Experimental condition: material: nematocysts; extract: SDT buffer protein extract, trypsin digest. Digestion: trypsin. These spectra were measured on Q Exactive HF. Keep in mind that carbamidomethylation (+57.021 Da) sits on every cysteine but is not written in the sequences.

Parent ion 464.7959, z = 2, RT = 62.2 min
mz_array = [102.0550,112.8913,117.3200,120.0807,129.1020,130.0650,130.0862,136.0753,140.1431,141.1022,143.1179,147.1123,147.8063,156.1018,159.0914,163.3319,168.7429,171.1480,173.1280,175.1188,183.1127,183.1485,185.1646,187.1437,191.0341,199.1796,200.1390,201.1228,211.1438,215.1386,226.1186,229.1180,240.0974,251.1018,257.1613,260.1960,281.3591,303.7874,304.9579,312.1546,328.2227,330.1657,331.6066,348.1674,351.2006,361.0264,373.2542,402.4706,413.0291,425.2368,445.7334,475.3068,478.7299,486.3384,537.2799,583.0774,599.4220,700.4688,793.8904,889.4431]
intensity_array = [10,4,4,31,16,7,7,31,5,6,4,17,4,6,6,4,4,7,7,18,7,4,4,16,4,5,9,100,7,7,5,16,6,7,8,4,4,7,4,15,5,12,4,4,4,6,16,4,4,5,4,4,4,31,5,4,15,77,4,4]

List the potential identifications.
1) DITLLVVR - 99%

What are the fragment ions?
y1 (175.1188); internal-IT-CO (187.1437); a2 (201.1228); internal-IT (215.1386); b2 (229.1180); y2-NH3 (257.1613); b3-H2O (312.1546); internal-ITL (328.2227); b3 (330.1657); y3 (373.2542); b4-H2O (425.2368); y4 (486.3384); y5 (599.4220); y6 (700.4688)

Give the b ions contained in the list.
b2 and b3.

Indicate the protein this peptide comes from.
Protein scribble homolog (LOC116293185, A0A6P8HJ82, Actinia tenebrosa), residues 756 to 763.

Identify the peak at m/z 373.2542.
The signal at m/z 373.2542 is annotated y3: the last 3 residues (VVR), charge 1+.